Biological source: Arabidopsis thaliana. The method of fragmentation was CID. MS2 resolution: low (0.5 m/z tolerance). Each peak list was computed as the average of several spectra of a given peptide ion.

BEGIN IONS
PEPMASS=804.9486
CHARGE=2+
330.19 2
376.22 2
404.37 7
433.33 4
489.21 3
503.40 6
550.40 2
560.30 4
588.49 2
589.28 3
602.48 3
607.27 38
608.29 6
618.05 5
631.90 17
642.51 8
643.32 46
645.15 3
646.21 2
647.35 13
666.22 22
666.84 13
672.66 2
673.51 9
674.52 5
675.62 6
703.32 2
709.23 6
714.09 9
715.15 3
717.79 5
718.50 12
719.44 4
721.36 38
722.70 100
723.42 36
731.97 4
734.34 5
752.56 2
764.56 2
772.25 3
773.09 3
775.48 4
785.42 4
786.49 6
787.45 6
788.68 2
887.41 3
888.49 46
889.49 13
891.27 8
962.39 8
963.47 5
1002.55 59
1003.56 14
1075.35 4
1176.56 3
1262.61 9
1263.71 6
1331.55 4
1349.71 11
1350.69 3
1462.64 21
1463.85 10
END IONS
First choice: [iTRAQ8plex]-QTLAGLNPYSIQ (prob. 0.99)
Explained intensity: 47%
Protein: Lipoxygenase 2, chloroplastic (LOX2, P38418)
Residues: 403-414
Taxon: Arabidopsis thaliana
Residues the ladder does not order: T2-L3, P8-Y9
Annotation: 330.19 -> y3-NH3, 433.33 -> b1, 589.28 -> y5-H2O, 607.27 -> y5, 608.29 -> y5 iso1, 647.35 -> b3, 703.32 -> y6-H2O, 718.50 -> b4, 719.44 -> b4 iso1, 721.36 -> y6, 775.48 -> b5, 888.49 -> b6, 889.49 -> b6 iso1, 891.27 -> y8, 962.39 -> y9, 963.47 -> y9 iso1, 1002.55 -> b7, 1003.56 -> b7 iso1, 1176.56 -> y11, 1262.61 -> b9, 1263.71 -> b9 iso1, 1331.55 -> b10-H2O, 1349.71 -> b10, 1350.69 -> b10 iso1, 1462.64 -> b11